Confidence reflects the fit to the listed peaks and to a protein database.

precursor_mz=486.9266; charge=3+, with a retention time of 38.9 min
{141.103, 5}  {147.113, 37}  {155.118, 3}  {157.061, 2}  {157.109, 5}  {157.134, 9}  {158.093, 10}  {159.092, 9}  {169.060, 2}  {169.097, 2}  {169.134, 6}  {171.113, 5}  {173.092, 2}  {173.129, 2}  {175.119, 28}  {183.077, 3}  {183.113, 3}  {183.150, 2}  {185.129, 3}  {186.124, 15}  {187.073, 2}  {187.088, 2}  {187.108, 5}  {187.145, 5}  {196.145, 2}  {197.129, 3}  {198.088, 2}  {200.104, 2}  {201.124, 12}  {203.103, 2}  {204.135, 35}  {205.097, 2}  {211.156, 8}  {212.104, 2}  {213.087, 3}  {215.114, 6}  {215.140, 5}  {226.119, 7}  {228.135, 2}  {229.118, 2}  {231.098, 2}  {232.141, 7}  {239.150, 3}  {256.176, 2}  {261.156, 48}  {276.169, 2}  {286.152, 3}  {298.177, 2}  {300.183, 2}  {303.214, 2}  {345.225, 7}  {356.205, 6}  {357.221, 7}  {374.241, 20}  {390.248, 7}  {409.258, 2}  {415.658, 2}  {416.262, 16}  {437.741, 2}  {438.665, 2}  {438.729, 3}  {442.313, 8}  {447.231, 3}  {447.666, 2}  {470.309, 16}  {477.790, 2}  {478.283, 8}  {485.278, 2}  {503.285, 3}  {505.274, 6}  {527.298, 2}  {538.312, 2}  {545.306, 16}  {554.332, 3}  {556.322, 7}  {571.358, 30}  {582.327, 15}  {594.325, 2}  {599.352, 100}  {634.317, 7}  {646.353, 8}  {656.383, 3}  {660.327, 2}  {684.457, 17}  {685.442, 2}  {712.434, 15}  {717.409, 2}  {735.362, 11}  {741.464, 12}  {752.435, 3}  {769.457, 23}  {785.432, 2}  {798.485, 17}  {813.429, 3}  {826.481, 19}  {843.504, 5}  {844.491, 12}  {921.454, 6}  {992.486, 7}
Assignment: AQRLSQETEALGR
Confidence: 0.99
Mods: none; Elemental formula: C59H103N21O22; Intensity explained: 17%; Backbone bonds with an ion: 9 of 12; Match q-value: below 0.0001; Precursor neutral mass: 1457.758 Da
Explained peaks: 175.119 = y1, 416.262 = y4, 545.306 = y5, 158.093 = y1-NH3, 646.353 = y6, 345.225 = y3, 634.317 = b12-NH3++, 556.322 = b5, 232.141 = y2, 215.114 = y2-NH3, 356.205 = b3, 157.109 = y1-H2O, 813.429 = b7, 183.077 = b2-NH3, 200.104 = b2, 538.312 = b5-H2O, 785.432 = a7, 527.298 = y5-H2O

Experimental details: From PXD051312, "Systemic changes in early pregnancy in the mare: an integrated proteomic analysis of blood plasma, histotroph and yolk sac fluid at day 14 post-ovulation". Species: Equus caballus. The study examines systemic proteome changes in early equine pregnancy by comparing blood plasma from pregnant and non-pregnant Thoroughbred mares at day 14 after ovulation. Plasma results were aligned with proteomes of uterine fluid (histotroph) and conceptus yolk sac fluid from 14-day pregnant mares. For digestion, trypsin was used. Fragmentation used: HCD.